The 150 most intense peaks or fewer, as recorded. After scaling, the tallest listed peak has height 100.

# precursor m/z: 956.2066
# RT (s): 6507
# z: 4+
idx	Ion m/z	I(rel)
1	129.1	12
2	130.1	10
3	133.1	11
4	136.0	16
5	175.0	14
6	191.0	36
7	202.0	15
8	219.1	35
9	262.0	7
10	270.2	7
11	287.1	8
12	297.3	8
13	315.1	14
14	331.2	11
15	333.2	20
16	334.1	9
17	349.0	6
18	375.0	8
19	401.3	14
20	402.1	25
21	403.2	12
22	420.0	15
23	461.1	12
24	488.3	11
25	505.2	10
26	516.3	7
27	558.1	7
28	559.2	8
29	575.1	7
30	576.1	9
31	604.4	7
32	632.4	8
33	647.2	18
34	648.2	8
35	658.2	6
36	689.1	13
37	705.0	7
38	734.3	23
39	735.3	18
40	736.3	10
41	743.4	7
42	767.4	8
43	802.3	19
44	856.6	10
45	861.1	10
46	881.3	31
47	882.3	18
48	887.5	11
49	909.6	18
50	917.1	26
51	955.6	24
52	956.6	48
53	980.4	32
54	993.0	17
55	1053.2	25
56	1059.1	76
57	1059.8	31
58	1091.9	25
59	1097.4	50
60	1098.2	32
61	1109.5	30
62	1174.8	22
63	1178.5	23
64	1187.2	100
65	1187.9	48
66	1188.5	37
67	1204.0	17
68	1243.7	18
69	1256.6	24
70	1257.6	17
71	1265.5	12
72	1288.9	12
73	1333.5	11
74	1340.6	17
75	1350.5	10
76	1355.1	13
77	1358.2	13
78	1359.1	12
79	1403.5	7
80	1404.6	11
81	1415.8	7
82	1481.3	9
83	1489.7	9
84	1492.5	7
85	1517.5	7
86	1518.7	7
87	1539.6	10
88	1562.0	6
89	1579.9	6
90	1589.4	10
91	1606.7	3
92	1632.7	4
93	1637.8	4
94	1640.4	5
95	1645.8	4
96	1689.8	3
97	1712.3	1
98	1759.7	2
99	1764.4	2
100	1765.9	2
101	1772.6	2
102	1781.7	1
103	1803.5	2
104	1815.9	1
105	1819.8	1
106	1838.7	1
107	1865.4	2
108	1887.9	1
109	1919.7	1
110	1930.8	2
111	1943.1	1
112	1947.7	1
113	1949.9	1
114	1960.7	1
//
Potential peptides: {"AFNSIDPTFDNNIPSKNEGKDNFFEVFSPVFER": "high, 99%"}
Precursor mass error: -0.9 ppm
Matched intensity: 45%
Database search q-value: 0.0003
Measured neutral mass: 3820.797 Da
Order not shown by the fragments: A1-F2, D6-P7, F9-N12, P14-E18, G19-K20, P29-F31
Peaks accounted for:
175.0	y1
647.2	y5
734.3	y6
881.3	y7
980.4	y8
1109.5	y9
1256.6	y10
1403.5	y11
1517.5	y12
1632.7	y13
909.6	y15²⁺
1187.2	y20²⁺
1243.7	y21²⁺
993.0	y25³⁺
1539.6	y26²⁺
1097.4	y28³⁺
219.1	b2
333.2	b3
420.0	b4
1759.7	b31²⁺
287.1	y2-NH3
402.1	b4-H2O
516.3	b5-NH3
191.0	a2
505.2	a5
1518.7	a14
315.1	b3-H2O or y5-H2O²⁺
1059.1	y27³⁺ or b28³⁺
1178.5	y20-NH3²⁺ or y20-H2O²⁺
882.3	y7 13C
1257.6	y10 13C

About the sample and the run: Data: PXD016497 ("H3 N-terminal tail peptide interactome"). Material from Xenopus laevis was analysed. Sample details: material: egg extract; extract: biotinylated H3.3 N-terminal tail peptide pull-down, streptavidin beads. Digestion was done with trypsin. The fragmentation method was HCD, and the measurements were made on Orbitrap Fusion. Fragment tolerance: 0.5 m/z.